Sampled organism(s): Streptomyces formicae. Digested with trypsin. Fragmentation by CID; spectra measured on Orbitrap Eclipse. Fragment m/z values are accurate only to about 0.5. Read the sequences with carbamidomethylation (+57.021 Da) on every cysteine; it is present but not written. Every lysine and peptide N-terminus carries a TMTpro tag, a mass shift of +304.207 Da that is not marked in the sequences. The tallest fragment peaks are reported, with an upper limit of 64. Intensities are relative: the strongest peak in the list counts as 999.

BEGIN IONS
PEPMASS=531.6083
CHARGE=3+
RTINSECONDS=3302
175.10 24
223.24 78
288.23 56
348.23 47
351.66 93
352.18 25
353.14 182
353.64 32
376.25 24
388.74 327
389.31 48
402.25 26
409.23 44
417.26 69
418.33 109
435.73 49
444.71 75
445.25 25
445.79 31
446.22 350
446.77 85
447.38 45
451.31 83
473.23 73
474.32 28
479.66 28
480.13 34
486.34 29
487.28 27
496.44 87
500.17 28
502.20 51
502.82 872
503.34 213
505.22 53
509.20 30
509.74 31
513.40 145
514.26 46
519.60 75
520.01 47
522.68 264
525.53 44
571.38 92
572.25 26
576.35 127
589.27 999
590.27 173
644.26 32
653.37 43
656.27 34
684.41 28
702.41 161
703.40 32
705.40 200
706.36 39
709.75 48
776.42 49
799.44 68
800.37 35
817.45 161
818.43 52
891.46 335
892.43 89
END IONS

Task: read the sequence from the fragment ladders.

The precursor's neutral mass is 1591.803 Da, given m/z 531.6083 and charge 3+.

The y ions, taken from the C-terminus, build up from water plus a proton (19.018):
y1 175.10: +156.08 = R
y2 288.23: +113.13 = L/I
y3 417.26: +129.03 = E
y5 589.27: +172.01 = maybe A + T, or D + G; order not shown
y6 702.41: +113.14 = L/I
y7 817.45: +115.04 = D
Last y -> MH+ (whole peptide): 775.36 = an open gap

b ions in order from the N-terminus, measured from a proton (1.007):
b1 376.25: +375.24 = A with the terminal +304.21
b3 576.35: +200.10 = maybe A + E, or L/I + S, or T + V; order not shown
b4 705.40: +129.05 = E
b5 776.42: +71.02 = A
b6 891.46: +115.04 = D

Combined: A<gap 200.10>EADL<gap 172.01>ELR. These steps give only the mass of each gap. L is written for L/I.

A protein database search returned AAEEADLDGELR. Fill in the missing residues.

The gap of 200.10 is AE, calculated 200.080.
The gap of 172.01 is DG, calculated 172.048.
Its calculated mass is 1591.801 Da, and the precursor gives 1591.803.

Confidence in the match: 0.99
Assignments:
y1: 175.10
y2: 288.23
y6^2: 351.66
b1: 376.25
b5^2: 388.74
y7^2: 409.23
y3: 417.26
y8^2: 444.71
b6^2: 446.22
b7^2: 502.82
y5-H2O: 571.38
b3: 576.35
y5: 589.27
y5 M+1: 590.27
b10^2: 653.37
y6-H2O: 684.41
y6: 702.41
y6 M+1: 703.40
b4: 705.40
b4 M+1: 706.36
b5: 776.42
y7-H2O: 799.44
y7: 817.45
y7 M+1: 818.43
b6: 891.46
b6 M+1: 892.43